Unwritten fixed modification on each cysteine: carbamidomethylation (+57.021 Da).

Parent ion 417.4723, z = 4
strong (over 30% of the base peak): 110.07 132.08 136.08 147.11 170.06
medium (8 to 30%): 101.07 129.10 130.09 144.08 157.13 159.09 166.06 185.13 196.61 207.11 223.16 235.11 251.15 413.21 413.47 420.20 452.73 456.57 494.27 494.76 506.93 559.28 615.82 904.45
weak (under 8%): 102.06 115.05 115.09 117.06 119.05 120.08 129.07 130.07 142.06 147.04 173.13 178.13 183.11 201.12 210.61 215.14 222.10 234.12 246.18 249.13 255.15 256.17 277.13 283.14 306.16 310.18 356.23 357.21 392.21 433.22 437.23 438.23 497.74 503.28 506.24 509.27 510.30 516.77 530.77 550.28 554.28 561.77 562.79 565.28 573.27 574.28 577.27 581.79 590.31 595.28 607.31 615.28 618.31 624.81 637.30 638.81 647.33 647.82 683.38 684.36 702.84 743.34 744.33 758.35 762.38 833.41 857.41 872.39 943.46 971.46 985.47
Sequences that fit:
#1 WIHIEGRNASEQVK (confidence 99%)
Mods: none; Calculated monoisotopic mass: 1665.8587 Da; Mass error: +0.8 ppm; Intensity explained: 36%; Protein: Ketohexokinase (KHK, P50053); Protein positions: 135-148; Taxon: Homo sapiens; Observed mass: 1665.860 Da; Stretches of unproven order: G6-A9, E11-Q12
Assigned peaks:
  101.07 imm Q
  102.06 imm E
  110.07 imm H
  129.10 y1-H2O
  130.09 y1-NH3
  147.11 y1
  159.09 imm W
  246.18 y2
  356.23 y3-H2O
  357.21 y3-NH3
  413.21 prec-NH3++++
  413.47 prec-NH3++++ isotope
  437.23 b3
  438.23 b7-NH3++
  456.57 y12+++
  494.27 y13+++
  494.76 y9++
  503.28 y4
  530.77 b9-NH3++
  550.28 y10-H2O++
  559.28 y10++
  574.28 b10-NH3++
  590.31 y5
  607.31 y11-NH3++
  615.82 y11++
  638.81 b11-NH3++
  684.36 y12++
  702.84 b12-NH3++
Likely interfering peptide: YALAADHTVYK (3+, m/z 417.88): b2 235.11, y2 310.18, y4 510.30, y6 762.38, y7 833.41, y8 904.45

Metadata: The specimen is from Homo sapiens. The sample: method: Q Exactive, LC-MS/MS. Proteins were digested with trypsin. Precursors were fragmented using HCD.